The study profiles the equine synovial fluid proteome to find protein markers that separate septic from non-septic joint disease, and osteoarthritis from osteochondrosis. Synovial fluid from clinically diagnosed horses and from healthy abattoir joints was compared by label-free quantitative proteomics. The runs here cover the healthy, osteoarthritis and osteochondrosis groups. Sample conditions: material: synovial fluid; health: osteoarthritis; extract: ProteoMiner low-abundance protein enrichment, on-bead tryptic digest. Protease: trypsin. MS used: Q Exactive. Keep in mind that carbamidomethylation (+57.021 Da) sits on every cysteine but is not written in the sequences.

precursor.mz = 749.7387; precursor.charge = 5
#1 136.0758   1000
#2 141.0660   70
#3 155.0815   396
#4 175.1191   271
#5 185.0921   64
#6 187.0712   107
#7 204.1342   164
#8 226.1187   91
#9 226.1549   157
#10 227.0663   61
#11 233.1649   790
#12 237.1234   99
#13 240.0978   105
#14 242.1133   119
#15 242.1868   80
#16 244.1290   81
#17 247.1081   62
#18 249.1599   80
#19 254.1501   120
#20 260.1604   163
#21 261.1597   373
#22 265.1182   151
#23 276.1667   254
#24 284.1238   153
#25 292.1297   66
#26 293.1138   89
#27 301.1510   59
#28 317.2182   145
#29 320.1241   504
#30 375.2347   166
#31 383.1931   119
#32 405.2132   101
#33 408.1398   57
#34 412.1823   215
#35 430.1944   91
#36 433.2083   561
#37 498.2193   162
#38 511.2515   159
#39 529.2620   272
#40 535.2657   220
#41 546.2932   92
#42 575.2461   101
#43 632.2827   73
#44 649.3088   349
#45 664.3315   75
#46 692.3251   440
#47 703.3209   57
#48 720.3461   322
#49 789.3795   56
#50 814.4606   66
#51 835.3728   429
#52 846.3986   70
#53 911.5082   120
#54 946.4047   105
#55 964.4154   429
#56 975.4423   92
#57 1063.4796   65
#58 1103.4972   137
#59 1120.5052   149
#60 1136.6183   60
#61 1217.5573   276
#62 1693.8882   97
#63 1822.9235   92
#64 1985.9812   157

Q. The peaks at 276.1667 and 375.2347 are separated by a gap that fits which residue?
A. The residue mass of valine (V) is 99.0684, which matches the gap of 99.0680.

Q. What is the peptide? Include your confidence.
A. ADDKVYPGEQYTYVMHASQEQSPGVEDANCVTR (99%)

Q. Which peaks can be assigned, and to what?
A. [(136.0758, "imm. Y"), (155.0815, "int(PG)"), (175.1191, "y1"), (185.0921, "int(SP)"), (187.0712, "b2"), (237.1234, "int(YT-CO)"), (242.1133, "int(SPG)"), (244.1290, "int(DK)"), (247.1081, "int(YT-H2O)"), (254.1501, "int(PGV)"), (265.1182, "int(YT)"), (276.1667, "y2"), (284.1238, "int(PGE)"), (292.1297, "int(QY)"), (375.2347, "y3"), (383.1931, "int(PGVE)"), (412.1823, "b4-H2O"), (430.1944, "b4"), (498.2193, "int(PGVED)"), (511.2515, "b5-H2O"), (529.2620, "b5"), (535.2657, "y4"), (575.2461, "int(PGEQY)"), (632.2827, "y5-NH3"), (649.3088, "y5"), (664.3315, "a6"), (692.3251, "b6"), (703.3209, "y6-NH3"), (720.3461, "y6"), (789.3795, "b7"), (835.3728, "y7"), (846.3986, "b8"), (946.4047, "y8-H2O"), (964.4154, "y8"), (975.4423, "b9"), (1063.4796, "y9"), (1103.4972, "b10"), (1120.5052, "y10"), (1217.5573, "y11")]

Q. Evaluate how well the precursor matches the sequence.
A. Against the calculated m/z of 749.7366, the error is +2.8 ppm.

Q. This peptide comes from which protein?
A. Ceruloplasmin (CP, F6PQ46), residues 144 to 176.

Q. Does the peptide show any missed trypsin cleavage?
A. No cut occurred after K4, so the count is 1.